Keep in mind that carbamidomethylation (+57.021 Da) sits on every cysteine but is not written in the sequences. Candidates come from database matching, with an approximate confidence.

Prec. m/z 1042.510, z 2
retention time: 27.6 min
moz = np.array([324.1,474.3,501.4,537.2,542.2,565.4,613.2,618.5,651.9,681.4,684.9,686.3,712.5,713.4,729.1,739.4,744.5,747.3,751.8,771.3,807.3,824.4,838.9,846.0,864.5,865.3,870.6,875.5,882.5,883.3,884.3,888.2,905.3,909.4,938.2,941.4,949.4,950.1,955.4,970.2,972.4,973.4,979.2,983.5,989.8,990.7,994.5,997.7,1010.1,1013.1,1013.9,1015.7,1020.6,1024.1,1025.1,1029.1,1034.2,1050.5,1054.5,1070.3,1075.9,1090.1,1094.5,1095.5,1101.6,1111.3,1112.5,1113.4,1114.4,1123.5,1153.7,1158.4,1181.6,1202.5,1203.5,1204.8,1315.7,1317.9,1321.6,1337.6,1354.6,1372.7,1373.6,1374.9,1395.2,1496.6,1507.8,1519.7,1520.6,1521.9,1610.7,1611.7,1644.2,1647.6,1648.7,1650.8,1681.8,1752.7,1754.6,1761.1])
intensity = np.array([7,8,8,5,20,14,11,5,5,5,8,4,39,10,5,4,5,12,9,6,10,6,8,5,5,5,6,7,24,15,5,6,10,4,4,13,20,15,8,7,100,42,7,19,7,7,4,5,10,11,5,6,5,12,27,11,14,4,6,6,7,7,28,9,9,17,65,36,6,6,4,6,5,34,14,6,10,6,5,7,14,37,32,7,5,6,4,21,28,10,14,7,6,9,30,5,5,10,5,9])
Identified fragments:
- 324.1: b3
- 474.3: y5
- 537.2: a6
- 542.2: y12-H2O++
- 565.4: b6
- 712.5: b7
- 713.4: b7 iso1
- 747.3: y8
- 824.4: y18++
- 864.5: b9-H2O
- 875.5: y10
- 882.5: b9
- 955.4: y11-NH3 or a10
- 972.4: y11
- 973.4: y11 iso1
- 983.5: b10
- 1094.5: b11-H2O
- 1095.5: b11-H2O iso1
- 1101.6: y12
- 1112.5: b11
- 1113.4: b11 iso1
- 1181.6: a12
- 1202.5: y13
- 1203.5: y13 iso1
- 1315.7: y14
- 1337.6: b14
- 1354.6: y15-H2O
- 1372.7: y15
- 1373.6: y15 iso1
- 1519.7: y16
- 1610.7: b17
- 1611.7: b17 iso1
- 1681.8: b18
- 1752.7: b19
- 1761.1: y19
Top hit: GEHLGAFGLTEPGAGTDAAGQK
Confidence: 0.99
Could also be: nothing close
Modifications: none; Formula: C89H138N26O32; Calculated mass: 2082.9970 Da; Explained intensity: 56%; Bonds covered: 13 of 21; Observed mass: 2083.005 Da; Residues whose order the peaks leave open: G1-H3, G5-A6, G13-A14, G15-D17, G20-K22

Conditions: Taxonomy: Eubacterium limosum. The sample: strain: ATCC 8486; genome: CP019962.1; material: cells; treatment: gamma-butyrobetaine as growth substrate; dose: 50 mM; medium: defined anaerobic low salt medium. Proteins were digested with trypsin. These spectra were measured on Orbitrap Fusion. Low-resolution MS/MS; allow 0.5 m/z on fragment masses.